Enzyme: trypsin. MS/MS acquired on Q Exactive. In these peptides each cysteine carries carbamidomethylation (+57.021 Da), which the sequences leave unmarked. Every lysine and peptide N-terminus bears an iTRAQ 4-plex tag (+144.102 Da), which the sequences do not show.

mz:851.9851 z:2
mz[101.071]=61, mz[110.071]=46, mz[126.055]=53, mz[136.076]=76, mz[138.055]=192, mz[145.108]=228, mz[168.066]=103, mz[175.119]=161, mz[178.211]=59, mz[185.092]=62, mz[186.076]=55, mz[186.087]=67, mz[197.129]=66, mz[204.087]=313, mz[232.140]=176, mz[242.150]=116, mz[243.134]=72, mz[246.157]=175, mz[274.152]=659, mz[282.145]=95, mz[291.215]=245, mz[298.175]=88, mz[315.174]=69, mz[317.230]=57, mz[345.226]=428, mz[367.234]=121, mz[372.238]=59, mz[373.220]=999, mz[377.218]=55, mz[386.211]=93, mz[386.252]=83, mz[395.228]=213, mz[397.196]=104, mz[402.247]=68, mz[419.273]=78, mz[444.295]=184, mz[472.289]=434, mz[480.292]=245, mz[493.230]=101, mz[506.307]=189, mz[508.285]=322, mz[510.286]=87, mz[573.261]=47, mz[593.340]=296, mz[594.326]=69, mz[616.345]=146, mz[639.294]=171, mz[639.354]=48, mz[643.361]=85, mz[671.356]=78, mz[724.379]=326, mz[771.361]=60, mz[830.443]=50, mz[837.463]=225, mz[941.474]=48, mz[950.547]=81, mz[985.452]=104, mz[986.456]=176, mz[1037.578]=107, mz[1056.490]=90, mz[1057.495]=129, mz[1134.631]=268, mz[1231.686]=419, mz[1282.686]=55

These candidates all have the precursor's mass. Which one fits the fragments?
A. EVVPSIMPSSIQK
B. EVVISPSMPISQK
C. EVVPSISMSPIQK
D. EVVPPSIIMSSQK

The answer is D, EVVPPSIIMSSQK.

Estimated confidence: high
Fragment annotation:
  291.215 y1
  419.273 y2
  506.307 y3
  593.340 y4
  724.379 y5
  837.463 y6
  950.547 y7
  1037.578 y8
  1134.631 y9
  1231.686 y10
  616.345 y10++
  274.152 b1
  373.220 b2
  472.289 b3
  402.247 y2-NH3
  510.286 y8-H2O++
  246.157 a1
  345.226 a2
  444.295 a3
  185.092 internal PS
  197.129 internal VP
  282.145 internal PPS
  298.175 internal PSI
  395.228 internal PPSI
  639.354 internal PPSIIM
  101.071 Imm-Q
  145.108 cleaved tag